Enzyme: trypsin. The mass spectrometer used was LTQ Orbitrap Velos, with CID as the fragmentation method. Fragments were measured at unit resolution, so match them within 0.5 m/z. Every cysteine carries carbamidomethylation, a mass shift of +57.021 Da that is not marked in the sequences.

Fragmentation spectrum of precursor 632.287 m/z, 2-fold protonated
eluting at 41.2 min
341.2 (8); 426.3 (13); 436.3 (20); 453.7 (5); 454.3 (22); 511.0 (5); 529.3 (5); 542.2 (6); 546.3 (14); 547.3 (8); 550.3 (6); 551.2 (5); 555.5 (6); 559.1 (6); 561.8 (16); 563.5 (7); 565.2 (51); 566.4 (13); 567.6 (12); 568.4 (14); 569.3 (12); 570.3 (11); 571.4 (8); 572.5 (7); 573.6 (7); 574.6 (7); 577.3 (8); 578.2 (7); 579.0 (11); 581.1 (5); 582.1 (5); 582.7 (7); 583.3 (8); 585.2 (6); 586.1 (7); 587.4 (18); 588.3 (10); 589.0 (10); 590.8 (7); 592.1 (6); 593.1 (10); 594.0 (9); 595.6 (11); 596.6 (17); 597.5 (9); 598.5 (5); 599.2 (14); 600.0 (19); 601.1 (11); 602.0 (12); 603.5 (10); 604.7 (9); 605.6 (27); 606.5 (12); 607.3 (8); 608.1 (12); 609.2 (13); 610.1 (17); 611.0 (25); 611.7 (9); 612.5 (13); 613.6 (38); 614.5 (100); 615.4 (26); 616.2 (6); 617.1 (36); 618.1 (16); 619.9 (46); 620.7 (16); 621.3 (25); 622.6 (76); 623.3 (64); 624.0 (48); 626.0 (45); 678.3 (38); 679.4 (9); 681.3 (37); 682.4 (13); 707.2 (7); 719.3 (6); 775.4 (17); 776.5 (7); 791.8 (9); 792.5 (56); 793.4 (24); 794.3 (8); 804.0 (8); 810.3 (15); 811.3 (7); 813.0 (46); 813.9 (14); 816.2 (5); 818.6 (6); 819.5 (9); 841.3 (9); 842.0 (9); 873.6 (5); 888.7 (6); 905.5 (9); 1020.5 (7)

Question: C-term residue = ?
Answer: Lysine (K)

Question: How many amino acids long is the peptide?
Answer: Length: 11 residues.

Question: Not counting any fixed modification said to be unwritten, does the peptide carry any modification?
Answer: None.

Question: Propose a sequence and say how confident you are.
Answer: {"ENDLNLEDSSK": "99%"}

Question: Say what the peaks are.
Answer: 436.3 [y4]; 565.2 [y5]; 678.3 [y6]; 792.5 [y7]; 905.5 [y8]; 1020.5 [y9]; 586.1 [b5]; 341.2 [b3-H2O]; 454.3 [b4-H2O]; 681.3 [b6-H2O]; 810.3 [b7-H2O]; 623.3 [p-H2O^2]; 679.4 [y6 13C]; 682.4 [b6-H2O 13C]; 793.4 [y7 13C]

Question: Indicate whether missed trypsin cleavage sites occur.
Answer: Missed cleavages: none.

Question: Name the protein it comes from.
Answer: Outer surface protein B (ospB, P17739), residues 29 to 39.

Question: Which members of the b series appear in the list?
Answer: b5.

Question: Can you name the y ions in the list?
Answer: y4, y5, y6, y7, y8 and y9.